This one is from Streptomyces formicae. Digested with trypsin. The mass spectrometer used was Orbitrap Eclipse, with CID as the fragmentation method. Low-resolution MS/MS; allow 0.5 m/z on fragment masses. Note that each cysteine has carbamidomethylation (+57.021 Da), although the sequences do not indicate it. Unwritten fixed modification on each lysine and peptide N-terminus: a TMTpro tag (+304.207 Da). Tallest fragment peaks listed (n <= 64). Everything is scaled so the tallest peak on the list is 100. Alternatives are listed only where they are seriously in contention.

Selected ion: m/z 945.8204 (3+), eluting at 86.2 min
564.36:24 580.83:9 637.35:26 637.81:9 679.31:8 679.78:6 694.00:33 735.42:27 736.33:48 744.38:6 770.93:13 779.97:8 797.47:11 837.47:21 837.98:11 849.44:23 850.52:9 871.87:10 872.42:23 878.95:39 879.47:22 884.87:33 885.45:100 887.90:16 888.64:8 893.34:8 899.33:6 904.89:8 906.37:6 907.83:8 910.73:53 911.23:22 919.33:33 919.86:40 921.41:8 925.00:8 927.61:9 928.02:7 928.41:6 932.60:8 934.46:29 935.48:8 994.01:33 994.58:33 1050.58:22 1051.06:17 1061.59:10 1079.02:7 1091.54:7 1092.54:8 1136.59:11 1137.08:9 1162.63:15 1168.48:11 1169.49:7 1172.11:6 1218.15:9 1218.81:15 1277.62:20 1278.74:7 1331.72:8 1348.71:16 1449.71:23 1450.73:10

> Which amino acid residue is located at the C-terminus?
R (arginine).

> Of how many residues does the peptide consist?
Number of residues: 23.

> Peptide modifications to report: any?
The answer is no.

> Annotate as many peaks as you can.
[(564.36, "y5"), (679.31, "y6 +D"), (736.33, "y7 +G"), (849.44, "y8 +I"), (1061.59, "y10 +IV"), (1162.63, "y11 +T"), (1277.62, "y12 +D"), (1348.71, "y13 +A"), (1449.71, "y14 +T"), (797.47, "b4"), (934.46, "b5 +H"), (580.83, "b7^2+ +PE"), (637.35, "b8^2+ +L"), (694.00, "b9^2+ +L"), (744.38, "b10^2+ +T"), (779.97, "b11^2+ +A"), (837.47, "b12^2+ +D"), (887.90, "b13^2+ +T"), (994.01, "b15^2+ +IV"), (1050.58, "b16^2+ +I"), (1079.02, "b17^2+ +G"), (1136.59, "b18^2+ +D"), (1172.11, "b19^2+ +A"), (770.93, "b11-H2O^2+"), (878.95, "b13-H2O^2+"), (906.37, "a5"), (850.52, "y8 isotope"), (935.48, "b5 isotope"), (1278.74, "y12 isotope"), (1450.73, "y14 isotope")]

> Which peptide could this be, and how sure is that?
YAEEHPELLTADTIVIGDAGNFR (firm)

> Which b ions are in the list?
b4, b5, b7, b8, b9, b10, b11, b12, b13, b15, b16, b17, b18 and b19.

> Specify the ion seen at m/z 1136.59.
Ion b18^2+ is the peak at m/z 1136.59: the first 18 residues (YAEEHPELLTADTIVIGD), charge 2+.

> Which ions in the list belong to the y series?
y5, y6, y7, y8, y10, y11, y12, y13 and y14.

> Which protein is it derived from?
Catalyzes the cleavage of p-aminobenzoyl-glutamate to p-aminobenzoate and glutamate, subunit A (KY5_0868, A0A291Q315), residues 166 to 188.